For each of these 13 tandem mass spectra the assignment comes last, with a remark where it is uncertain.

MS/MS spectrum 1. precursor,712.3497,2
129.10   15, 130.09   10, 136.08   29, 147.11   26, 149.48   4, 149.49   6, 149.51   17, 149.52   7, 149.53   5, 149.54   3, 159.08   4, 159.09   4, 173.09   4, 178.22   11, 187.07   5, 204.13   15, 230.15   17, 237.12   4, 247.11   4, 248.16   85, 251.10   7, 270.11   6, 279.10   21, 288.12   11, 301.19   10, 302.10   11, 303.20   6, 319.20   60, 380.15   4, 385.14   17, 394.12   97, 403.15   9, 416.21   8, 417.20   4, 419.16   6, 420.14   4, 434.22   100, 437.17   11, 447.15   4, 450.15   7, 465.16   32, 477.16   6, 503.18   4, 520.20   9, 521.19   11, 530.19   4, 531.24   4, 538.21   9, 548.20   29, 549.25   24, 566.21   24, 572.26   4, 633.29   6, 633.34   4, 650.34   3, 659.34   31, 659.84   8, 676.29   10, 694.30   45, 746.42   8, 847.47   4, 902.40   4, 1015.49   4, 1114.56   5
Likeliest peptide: FYT[Phospho]GGLIIKGM[Oxidation]K 0.95
Monoisotopic mass: 1422.6982 Da | Observed mass: 1422.685 Da
Identified fragments:
129.10   15 y1-H2O, 130.09   10 ?, 136.08   29 Imm-Y, 147.11   26 y1, 149.48   4 ?, 149.49   6 ?, 149.51   17 ?, 149.52   7 ?, 149.53   5 ?, 149.54   3 ?, 159.08   4 ?, 159.09   4 ?, 173.09   4 ?, 178.22   11 ?, 187.07   5 ?, 204.13   15 ?, 230.15   17 ?, 237.12   4 ?, 247.11   4 ?, 248.16   85 ?, 251.10   7 ?, 270.11   6 ?, 279.10   21 ?, 288.12   11 ?, 301.19   10 ?, 302.10   11 ?, 303.20   6 ?, 319.20   60 ?, 380.15   4 ?, 385.14   17 ?, 394.12   97 b3-H3PO4, 403.15   9 ?, 416.21   8 ?, 417.20   4 ?, 419.16   6 ?, 420.14   4 ?, 434.22   100 ?, 437.17   11 ?, 447.15   4 ?, 450.15   7 ?, 465.16   32 ?, 477.16   6 ?, 503.18   4 ?, 520.20   9 ?, 521.19   11 a4, 530.19   4 ?, 531.24   4 ?, 538.21   9 ?, 548.20   29 ?, 549.25   24 ?, 566.21   24 ?, 572.26   4 ?, 633.29   6 ?, 633.34   4 ?, 650.34   3 ?, 659.34   31 ?, 659.84   8 ?, 676.29   10 ?, 694.30   45 ?, 746.42   8 ?, 847.47   4 b8-H3PO4, 902.40   4 ?, 1015.49   4 y10-H3PO4, 1114.56   5 ?

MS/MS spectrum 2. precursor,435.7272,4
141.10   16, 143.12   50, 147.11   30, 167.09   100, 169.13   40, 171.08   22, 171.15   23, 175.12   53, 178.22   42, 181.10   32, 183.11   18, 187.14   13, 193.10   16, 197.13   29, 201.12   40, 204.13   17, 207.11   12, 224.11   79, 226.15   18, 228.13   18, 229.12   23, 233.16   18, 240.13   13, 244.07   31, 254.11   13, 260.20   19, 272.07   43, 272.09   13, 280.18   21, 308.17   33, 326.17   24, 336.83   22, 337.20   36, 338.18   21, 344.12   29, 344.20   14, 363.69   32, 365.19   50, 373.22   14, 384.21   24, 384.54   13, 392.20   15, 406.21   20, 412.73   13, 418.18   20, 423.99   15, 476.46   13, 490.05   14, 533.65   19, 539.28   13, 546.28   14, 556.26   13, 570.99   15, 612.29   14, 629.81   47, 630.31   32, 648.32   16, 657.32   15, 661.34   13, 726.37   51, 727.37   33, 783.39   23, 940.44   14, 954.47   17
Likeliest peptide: none found
Observed mass: 1738.880 Da

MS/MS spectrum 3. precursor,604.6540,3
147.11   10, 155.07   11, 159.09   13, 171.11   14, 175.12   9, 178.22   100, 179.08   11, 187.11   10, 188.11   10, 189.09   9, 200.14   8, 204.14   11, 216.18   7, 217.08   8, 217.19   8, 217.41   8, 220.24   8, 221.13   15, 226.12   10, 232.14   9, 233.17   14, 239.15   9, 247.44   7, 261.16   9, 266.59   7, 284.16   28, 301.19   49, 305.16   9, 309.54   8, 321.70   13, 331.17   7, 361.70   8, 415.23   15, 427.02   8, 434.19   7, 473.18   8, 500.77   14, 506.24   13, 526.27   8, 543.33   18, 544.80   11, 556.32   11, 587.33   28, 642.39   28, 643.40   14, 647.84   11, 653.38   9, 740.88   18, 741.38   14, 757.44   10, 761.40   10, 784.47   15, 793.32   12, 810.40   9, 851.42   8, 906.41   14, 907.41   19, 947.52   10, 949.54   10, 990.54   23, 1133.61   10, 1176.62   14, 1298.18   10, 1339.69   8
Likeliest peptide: NLKMITQLDLLT[Phospho]NSK 0.60; else NLKMITQLDLLTNS[Phospho]K 0.30
The site of the modification is ambiguous.
Observed mass: 1810.940 Da
Identified fragments under the best match:
147.11   10 y1, 155.07   11 ?, 159.09   13 ?, 171.11   14 ?, 175.12   9 ?, 178.22   100 b3^2, 179.08   11 ?, 187.11   10 ?, 188.11   10 ?, 189.09   9 ?, 200.14   8 a2, 204.14   11 ?, 216.18   7 ?, 217.08   8 y2-NH3, 217.19   8 ?, 217.41   8 ?, 220.24   8 ?, 221.13   15 ?, 226.12   10 ?, 232.14   9 ?, 233.17   14 ?, 239.15   9 ?, 247.44   7 ?, 261.16   9 ?, 266.59   7 ?, 284.16   28 ?, 301.19   49 ?, 305.16   9 ?, 309.54   8 ?, 321.70   13 y5^2, 331.17   7 y3-NH3, 361.70   8 ?, 415.23   15 b7^2, 427.02   8 ?, 434.19   7 ?, 473.18   8 ?, 500.77   14 ?, 506.24   13 ?, 526.27   8 ?, 543.33   18 ?, 544.80   11 ?, 556.32   11 y9^2, 587.33   28 ?, 642.39   28 y5 or b11^2, 643.40   14 ?, 647.84   11 ?, 653.38   9 ?, 740.88   18 b13-H3PO4^2, 741.38   14 ?, 757.44   10 ?, 761.40   10 ?, 784.47   15 ?, 793.32   12 y13^2, 810.40   9 ?, 851.42   8 ?, 906.41   14 ?, 907.41   19 ?, 947.52   10 ?, 949.54   10 ?, 990.54   23 ?, 1133.61   10 ?, 1176.62   14 ?, 1298.18   10 ?, 1339.69   8 ?

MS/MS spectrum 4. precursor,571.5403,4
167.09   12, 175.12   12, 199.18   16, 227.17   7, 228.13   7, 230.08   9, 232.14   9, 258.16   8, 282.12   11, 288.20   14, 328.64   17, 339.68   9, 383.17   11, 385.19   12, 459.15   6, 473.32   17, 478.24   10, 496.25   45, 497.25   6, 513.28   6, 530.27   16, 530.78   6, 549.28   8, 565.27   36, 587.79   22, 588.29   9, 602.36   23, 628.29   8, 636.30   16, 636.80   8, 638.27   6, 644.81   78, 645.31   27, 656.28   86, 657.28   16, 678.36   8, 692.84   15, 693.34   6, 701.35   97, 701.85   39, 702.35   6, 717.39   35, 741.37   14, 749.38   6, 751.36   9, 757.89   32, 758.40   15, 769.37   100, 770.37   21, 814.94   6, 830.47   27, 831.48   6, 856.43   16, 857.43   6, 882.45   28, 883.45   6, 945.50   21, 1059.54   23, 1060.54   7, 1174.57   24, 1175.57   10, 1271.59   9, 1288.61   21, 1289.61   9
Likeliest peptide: unknown
Observed mass: 2282.132 Da

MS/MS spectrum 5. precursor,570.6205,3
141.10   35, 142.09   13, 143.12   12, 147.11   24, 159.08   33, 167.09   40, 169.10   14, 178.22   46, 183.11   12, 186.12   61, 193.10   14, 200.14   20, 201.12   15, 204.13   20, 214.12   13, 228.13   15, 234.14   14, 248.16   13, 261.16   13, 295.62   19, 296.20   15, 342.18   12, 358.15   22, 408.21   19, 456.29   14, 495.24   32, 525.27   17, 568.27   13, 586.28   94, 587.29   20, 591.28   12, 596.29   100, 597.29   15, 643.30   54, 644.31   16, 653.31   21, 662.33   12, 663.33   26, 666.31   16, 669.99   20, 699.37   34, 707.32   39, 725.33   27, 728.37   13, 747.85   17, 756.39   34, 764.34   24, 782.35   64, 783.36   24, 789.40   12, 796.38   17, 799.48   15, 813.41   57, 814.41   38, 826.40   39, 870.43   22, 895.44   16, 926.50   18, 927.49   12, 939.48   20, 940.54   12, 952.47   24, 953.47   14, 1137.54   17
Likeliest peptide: ELN[Deamidated]DIINNIS[Phospho]DKIK 0.90
Monoisotopic mass: 1708.8284 Da | Observed mass: 1708.840 Da
Identified fragments:
141.10   35 ?, 142.09   13 ?, 143.12   12 ?, 147.11   24 y1, 159.08   33 ?, 167.09   40 ?, 169.10   14 ?, 178.22   46 ?, 183.11   12 ?, 186.12   61 ?, 193.10   14 ?, 200.14   20 ?, 201.12   15 ?, 204.13   20 ?, 214.12   13 ?, 228.13   15 ?, 234.14   14 ?, 248.16   13 ?, 261.16   13 ?, 295.62   19 ?, 296.20   15 ?, 342.18   12 ?, 358.15   22 b3, 408.21   19 ?, 456.29   14 ?, 495.24   32 ?, 525.27   17 ?, 568.27   13 b5-H2O, 586.28   94 b5, 587.29   20 b5 13C, 591.28   12 ?, 596.29   100 ?, 597.29   15 ?, 643.30   54 ?, 644.31   16 ?, 653.31   21 ?, 662.33   12 ?, 663.33   26 ?, 666.31   16 ?, 669.99   20 ?, 699.37   34 b6, 707.32   39 ?, 725.33   27 ?, 728.37   13 ?, 747.85   17 ?, 756.39   34 ?, 764.34   24 ?, 782.35   64 b13^2, 783.36   24 ?, 789.40   12 ?, 796.38   17 ?, 799.48   15 y7-H3PO4, 813.41   57 b7, 814.41   38 b7 13C, 826.40   39 ?, 870.43   22 ?, 895.44   16 ?, 926.50   18 ?, 927.49   12 ?, 939.48   20 ?, 940.54   12 ?, 952.47   24 ?, 953.47   14 ?, 1137.54   17 ?

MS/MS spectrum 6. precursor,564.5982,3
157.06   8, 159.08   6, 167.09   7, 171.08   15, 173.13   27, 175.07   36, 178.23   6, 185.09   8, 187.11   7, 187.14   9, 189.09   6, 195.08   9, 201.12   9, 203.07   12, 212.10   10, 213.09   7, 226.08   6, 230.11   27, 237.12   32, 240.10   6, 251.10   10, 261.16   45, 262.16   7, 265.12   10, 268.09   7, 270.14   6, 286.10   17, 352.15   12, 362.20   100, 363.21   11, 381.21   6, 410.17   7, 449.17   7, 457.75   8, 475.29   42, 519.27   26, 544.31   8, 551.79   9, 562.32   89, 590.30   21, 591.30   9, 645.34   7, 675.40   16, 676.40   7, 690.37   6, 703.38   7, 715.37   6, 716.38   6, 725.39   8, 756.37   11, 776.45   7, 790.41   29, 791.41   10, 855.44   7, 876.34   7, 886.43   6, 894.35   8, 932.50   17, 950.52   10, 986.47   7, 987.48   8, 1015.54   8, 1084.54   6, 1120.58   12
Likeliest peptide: none found
Observed mass: 1690.773 Da

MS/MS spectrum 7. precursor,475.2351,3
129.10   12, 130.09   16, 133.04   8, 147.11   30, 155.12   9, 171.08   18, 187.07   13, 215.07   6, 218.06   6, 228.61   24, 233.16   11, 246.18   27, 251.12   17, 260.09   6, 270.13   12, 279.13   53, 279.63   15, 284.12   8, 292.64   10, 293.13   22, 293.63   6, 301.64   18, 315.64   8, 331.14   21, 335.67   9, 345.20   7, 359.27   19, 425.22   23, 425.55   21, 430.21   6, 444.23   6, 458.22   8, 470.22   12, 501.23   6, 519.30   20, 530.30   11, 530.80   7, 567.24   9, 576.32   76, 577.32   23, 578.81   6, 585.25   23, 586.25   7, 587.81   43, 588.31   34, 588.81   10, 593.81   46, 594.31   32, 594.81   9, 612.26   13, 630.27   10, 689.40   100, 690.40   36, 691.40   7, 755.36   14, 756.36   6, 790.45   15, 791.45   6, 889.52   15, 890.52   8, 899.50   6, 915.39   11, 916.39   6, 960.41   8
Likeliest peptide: YKY[Phospho]ISLDNLSK 0.85; else YKYIS[Phospho]LDNLSK 0.05
The site of the modification is ambiguous.
Monoisotopic mass: 1422.6796 Da | Observed mass: 1422.683 Da
Identified fragments under the best match:
129.10   12 y1-H2O, 130.09   16 y1-NH3, 133.04   8 ?, 147.11   30 y1, 155.12   9 ?, 171.08   18 ?, 187.07   13 ?, 215.07   6 ?, 218.06   6 ?, 228.61   24 ?, 233.16   11 ?, 246.18   27 ?, 251.12   17 ?, 260.09   6 ?, 270.13   12 ?, 279.13   53 ?, 279.63   15 ?, 284.12   8 ?, 292.64   10 ?, 293.13   22 ?, 293.63   6 ?, 301.64   18 ?, 315.64   8 ?, 331.14   21 ?, 335.67   9 ?, 345.20   7 y6^2, 359.27   19 b5-H2O^2, 425.22   23 ?, 425.55   21 ?, 430.21   6 ?, 444.23   6 y4-NH3, 458.22   8 ?, 470.22   12 ?, 501.23   6 ?, 519.30   20 ?, 530.30   11 b8-H2O^2, 530.80   7 ?, 567.24   9 y9^2, 576.32   76 y5, 577.32   23 y5 13C, 578.81   6 ?, 585.25   23 ?, 586.25   7 ?, 587.81   43 ?, 588.31   34 ?, 588.81   10 ?, 593.81   46 ?, 594.31   32 ?, 594.81   9 ?, 612.26   13 ?, 630.27   10 b4-H2O or b10-H2O^2, 689.40   100 y6, 690.40   36 y6 13C, 691.40   7 ?, 755.36   14 ?, 756.36   6 ?, 790.45   15 ?, 791.45   6 ?, 889.52   15 y8, 890.52   8 y8 13C, 899.50   6 ?, 915.39   11 ?, 916.39   6 ?, 960.41   8 ?

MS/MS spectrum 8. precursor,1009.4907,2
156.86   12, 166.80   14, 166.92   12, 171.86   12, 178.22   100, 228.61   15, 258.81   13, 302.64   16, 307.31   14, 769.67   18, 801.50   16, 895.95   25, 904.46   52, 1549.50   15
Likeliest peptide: unidentified
Observed mass: 2016.967 Da

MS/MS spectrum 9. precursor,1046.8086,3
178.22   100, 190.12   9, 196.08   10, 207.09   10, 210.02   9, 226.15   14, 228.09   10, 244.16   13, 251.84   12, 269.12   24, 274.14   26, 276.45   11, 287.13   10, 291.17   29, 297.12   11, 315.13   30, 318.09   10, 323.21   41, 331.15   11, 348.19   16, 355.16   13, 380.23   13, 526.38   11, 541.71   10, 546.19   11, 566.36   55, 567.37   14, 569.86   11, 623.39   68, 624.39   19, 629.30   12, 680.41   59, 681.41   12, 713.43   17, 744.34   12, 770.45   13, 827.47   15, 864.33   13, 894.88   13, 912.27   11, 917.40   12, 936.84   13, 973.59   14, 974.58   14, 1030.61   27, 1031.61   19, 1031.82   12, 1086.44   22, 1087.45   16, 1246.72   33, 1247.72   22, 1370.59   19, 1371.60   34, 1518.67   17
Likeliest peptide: no peptide assigned
Observed mass: 3137.404 Da

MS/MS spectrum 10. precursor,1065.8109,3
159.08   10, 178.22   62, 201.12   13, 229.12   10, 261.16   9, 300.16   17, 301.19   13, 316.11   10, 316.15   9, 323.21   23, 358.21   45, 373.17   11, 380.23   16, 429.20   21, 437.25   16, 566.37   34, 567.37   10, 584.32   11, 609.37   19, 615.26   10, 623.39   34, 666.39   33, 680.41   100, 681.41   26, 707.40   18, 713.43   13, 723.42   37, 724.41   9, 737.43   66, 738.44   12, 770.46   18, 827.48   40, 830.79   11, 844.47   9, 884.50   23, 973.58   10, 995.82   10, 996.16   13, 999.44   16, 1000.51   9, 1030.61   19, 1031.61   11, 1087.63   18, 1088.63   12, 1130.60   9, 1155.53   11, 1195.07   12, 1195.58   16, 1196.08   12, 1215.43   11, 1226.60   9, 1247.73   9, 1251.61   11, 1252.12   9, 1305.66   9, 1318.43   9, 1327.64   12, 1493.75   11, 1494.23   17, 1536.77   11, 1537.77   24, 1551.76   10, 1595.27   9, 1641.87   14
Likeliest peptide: not identified
Observed mass: 3194.411 Da

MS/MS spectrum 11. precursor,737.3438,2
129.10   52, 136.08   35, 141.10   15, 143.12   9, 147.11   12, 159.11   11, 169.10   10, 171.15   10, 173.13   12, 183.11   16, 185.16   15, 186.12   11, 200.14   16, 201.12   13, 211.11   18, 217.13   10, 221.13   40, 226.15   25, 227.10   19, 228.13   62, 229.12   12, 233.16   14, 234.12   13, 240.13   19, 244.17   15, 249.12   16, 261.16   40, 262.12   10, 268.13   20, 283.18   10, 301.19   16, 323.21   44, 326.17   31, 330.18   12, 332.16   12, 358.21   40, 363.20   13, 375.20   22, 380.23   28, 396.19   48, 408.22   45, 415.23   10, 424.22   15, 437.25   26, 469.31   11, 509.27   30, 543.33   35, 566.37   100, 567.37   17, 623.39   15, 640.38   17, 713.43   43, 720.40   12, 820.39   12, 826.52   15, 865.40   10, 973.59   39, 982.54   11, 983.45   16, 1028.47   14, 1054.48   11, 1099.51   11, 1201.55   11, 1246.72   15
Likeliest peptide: N[Deamidated]T[Phospho]VIGFNSNGNKK 0.75; else N[Deamidated]TVIGFNS[Phospho]NGNKK 0.10
The site of the modification is ambiguous.
Observed mass: 1472.673 Da
Identified fragments under the best match:
129.10   52 y1-H2O, 136.08   35 ?, 141.10   15 ?, 143.12   9 ?, 147.11   12 y1, 159.11   11 ?, 169.10   10 ?, 171.15   10 ?, 173.13   12 ?, 183.11   16 ?, 185.16   15 ?, 186.12   11 ?, 200.14   16 ?, 201.12   13 ?, 211.11   18 ?, 217.13   10 ?, 221.13   40 ?, 226.15   25 ?, 227.10   19 ?, 228.13   62 ?, 229.12   12 ?, 233.16   14 ?, 234.12   13 ?, 240.13   19 ?, 244.17   15 ?, 249.12   16 ?, 261.16   40 ?, 262.12   10 ?, 268.13   20 ?, 283.18   10 ?, 301.19   16 ?, 323.21   44 ?, 326.17   31 ?, 330.18   12 ?, 332.16   12 ?, 358.21   40 ?, 363.20   13 ?, 375.20   22 ?, 380.23   28 ?, 396.19   48 b3, 408.22   45 ?, 415.23   10 ?, 424.22   15 ?, 437.25   26 ?, 469.31   11 ?, 509.27   30 b4, 543.33   35 ?, 566.37   100 b5, 567.37   17 b5 13C, 623.39   15 ?, 640.38   17 ?, 713.43   43 b6, 720.40   12 ?, 820.39   12 ?, 826.52   15 ?, 865.40   10 ?, 973.59   39 ?, 982.54   11 ?, 983.45   16 ?, 1028.47   14 b9, 1054.48   11 ?, 1099.51   11 ?, 1201.55   11 ?, 1246.72   15 ?

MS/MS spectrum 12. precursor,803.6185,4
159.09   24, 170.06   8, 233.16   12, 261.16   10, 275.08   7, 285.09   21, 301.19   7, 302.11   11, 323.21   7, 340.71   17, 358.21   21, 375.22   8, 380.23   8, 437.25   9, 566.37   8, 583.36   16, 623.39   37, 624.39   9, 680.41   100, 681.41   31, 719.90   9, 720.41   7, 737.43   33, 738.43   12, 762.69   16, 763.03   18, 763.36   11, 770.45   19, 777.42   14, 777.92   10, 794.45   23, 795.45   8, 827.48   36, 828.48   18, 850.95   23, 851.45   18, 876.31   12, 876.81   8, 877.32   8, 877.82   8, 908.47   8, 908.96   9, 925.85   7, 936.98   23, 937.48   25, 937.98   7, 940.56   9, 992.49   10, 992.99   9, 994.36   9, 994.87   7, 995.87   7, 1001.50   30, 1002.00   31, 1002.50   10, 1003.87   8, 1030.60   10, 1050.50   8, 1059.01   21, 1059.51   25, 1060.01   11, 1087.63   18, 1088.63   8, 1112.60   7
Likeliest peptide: no confident match
Observed mass: 3210.445 Da

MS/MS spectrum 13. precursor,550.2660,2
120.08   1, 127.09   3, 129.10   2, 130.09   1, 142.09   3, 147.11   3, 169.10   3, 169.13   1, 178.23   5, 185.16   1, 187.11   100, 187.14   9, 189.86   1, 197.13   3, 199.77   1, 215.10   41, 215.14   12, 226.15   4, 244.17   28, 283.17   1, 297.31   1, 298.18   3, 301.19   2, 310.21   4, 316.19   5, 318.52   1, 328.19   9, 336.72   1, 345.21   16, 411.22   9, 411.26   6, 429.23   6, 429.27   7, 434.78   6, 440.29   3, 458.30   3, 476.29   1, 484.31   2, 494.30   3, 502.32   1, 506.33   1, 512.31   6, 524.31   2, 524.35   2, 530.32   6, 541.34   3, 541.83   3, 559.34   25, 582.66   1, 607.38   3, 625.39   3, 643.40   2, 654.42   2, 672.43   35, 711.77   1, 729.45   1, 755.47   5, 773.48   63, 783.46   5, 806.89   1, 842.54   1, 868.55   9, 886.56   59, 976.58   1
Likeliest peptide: DLTLQ[Deamidated]LTS[Phospho]K 0.55; else DLTLQ[Deamidated]LT[Phospho]SK 0.40
The site of the modification is ambiguous.
Observed mass: 1098.517 Da
Identified fragments under the best match:
120.08   1 ?, 127.09   3 ?, 129.10   2 y1-H2O, 130.09   1 ?, 142.09   3 ?, 147.11   3 y1, 169.10   3 ?, 169.13   1 ?, 178.23   5 ?, 185.16   1 ?, 187.11   100 ?, 187.14   9 ?, 189.86   1 ?, 197.13   3 ?, 199.77   1 ?, 215.10   41 ?, 215.14   12 ?, 226.15   4 ?, 244.17   28 ?, 283.17   1 ?, 297.31   1 ?, 298.18   3 ?, 301.19   2 ?, 310.21   4 ?, 316.19   5 ?, 318.52   1 ?, 328.19   9 ?, 336.72   1 ?, 345.21   16 ?, 411.22   9 ?, 411.26   6 ?, 429.23   6 ?, 429.27   7 ?, 434.78   6 ?, 440.29   3 ?, 458.30   3 ?, 476.29   1 ?, 484.31   2 ?, 494.30   3 ?, 502.32   1 ?, 506.33   1 ?, 512.31   6 ?, 524.31   2 ?, 524.35   2 ?, 530.32   6 ?, 541.34   3 precursor-H2O^2, 541.83   3 ?, 559.34   25 y5-H3PO4, 582.66   1 ?, 607.38   3 ?, 625.39   3 ?, 643.40   2 ?, 654.42   2 ?, 672.43   35 y6-H3PO4, 711.77   1 ?, 729.45   1 ?, 755.47   5 ?, 773.48   63 y7-H3PO4, 783.46   5 ?, 806.89   1 ?, 842.54   1 ?, 868.55   9 ?, 886.56   59 y8-H3PO4, 976.58   1 ?

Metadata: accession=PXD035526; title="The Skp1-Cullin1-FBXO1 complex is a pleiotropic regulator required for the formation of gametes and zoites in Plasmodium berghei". Organism of origin: Plasmodium berghei anka. Fragments were measured at unit resolution, so match them within 0.5 m/z.